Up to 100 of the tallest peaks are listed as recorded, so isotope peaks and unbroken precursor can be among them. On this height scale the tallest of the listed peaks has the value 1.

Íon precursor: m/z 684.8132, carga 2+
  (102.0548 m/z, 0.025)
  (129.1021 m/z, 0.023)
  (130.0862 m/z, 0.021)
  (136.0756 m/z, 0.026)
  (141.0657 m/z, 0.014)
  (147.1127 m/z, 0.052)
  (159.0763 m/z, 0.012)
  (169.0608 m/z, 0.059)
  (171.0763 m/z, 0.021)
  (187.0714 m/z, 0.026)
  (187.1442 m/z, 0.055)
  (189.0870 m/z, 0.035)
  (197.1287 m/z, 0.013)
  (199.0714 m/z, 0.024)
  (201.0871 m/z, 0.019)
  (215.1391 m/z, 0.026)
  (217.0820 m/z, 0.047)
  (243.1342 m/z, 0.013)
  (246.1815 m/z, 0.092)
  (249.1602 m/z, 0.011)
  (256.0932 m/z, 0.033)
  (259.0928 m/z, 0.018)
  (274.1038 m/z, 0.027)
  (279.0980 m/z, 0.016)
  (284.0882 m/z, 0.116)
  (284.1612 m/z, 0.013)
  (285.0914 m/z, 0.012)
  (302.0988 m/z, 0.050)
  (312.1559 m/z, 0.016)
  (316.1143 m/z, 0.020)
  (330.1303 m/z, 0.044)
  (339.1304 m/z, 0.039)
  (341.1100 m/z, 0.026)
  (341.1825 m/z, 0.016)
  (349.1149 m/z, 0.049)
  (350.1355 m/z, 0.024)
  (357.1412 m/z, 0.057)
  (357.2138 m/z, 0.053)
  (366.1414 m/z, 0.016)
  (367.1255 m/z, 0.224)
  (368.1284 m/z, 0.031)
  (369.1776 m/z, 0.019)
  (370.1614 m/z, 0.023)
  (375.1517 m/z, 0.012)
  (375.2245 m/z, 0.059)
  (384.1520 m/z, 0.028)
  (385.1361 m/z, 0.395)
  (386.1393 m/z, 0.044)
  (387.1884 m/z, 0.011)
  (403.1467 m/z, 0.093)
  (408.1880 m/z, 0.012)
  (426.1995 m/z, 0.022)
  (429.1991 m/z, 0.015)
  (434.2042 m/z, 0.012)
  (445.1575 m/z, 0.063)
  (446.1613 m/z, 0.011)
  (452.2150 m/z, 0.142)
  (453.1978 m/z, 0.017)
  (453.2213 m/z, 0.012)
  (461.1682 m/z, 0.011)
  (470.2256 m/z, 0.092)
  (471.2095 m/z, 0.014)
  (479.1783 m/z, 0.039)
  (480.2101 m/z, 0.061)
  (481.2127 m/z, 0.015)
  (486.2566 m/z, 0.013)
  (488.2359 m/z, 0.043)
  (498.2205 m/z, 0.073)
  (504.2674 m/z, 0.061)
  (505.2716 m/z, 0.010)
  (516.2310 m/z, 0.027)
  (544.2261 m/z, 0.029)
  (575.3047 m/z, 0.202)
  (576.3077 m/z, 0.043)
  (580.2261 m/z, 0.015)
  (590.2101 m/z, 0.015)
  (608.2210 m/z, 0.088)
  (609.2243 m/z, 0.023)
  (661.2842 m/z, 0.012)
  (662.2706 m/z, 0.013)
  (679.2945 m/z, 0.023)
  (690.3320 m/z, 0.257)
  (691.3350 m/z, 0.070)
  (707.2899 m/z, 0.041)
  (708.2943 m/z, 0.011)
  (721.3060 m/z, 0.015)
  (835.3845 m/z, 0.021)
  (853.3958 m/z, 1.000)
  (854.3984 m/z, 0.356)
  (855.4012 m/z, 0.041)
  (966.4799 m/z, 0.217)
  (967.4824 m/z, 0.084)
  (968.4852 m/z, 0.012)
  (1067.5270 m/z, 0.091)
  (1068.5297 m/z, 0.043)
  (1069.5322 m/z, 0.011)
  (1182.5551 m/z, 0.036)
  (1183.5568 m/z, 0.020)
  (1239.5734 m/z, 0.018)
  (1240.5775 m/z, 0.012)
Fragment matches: 853.3958 y7, 385.1361 b4-H2O, 854.3984 y7 isotope, 690.3320 y6, 966.4799 y8, 575.3047 y5, 284.0882 b3-H2O, 403.1467 b4, 246.1815 y2, 1067.5270 y9, 967.4824 y8 isotope, 498.2205 b5-H2O, 691.3350 y6 isotope, 445.1575 internal DAEE, 504.2674 y4, 375.2245 y3, 169.0608 b2-H2O, 187.1442 internal TI-CO, 357.2138 y3-H2O, 147.1127 y1, 302.0988 b3, 217.0820 internal S[Formyl]T, 330.1303 internal AEE, 386.1393 b4-H2O isotope, 576.3077 y5 isotope, 1068.5297 y9 isotope, 488.2359 a5, 855.4012 y7 2nd isotope, 479.1783 internal YDAE, 1182.5551 y10, 189.0870 internal S[Formyl]T-CO, 274.1038 a3, 516.2310 b5, 136.0756 imm. Y, 215.1391 internal TI, 187.0714 b2, 102.0548 a1, 199.0714 internal S[Formyl]T-H2O, 350.1355 internal YDA, 679.2945 b6, 129.1021 y1-H2O, 835.3845 y7-H2O, 130.0862 y1-NH3, 316.1143 internal DAE, 1183.5568 y10 isotope, 201.0871 internal AE, 1239.5734 y11, 259.0928 internal EE, 279.0980 internal YD, 429.1991 internal AEEV, 486.2566 y4-H2O, 197.1287 internal TI-H2O, 285.0914 b3-H2O isotope, 159.0763 a2, 375.1517 a4, 661.2842 b6-H2O, 1240.5775 y11 isotope, 968.4852 y8 2nd isotope, 446.1613 internal DAEE isotope, 387.1884 internal GS[Formyl]TI, 1069.5322 y9 2nd isotope, 505.2716 y4 isotope
Rank 1: EGS[Formyl]TIYDAEEVK
How sure: very likely
Modifications: formylation on S3; Formula: C58H89N13O25; Bonds covered: 11 of 11; Protein: Hemin-binding protein (CUC04_06160, A0A2G9IGV6); Order taken from the database: none

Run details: Sample organism: Prevotella intermedia ATCC 25611 = DSM 20706. Sample details: strain: ATCC 25611. Digestion was done with trypsin. Source instrument: Orbitrap Fusion Lumos.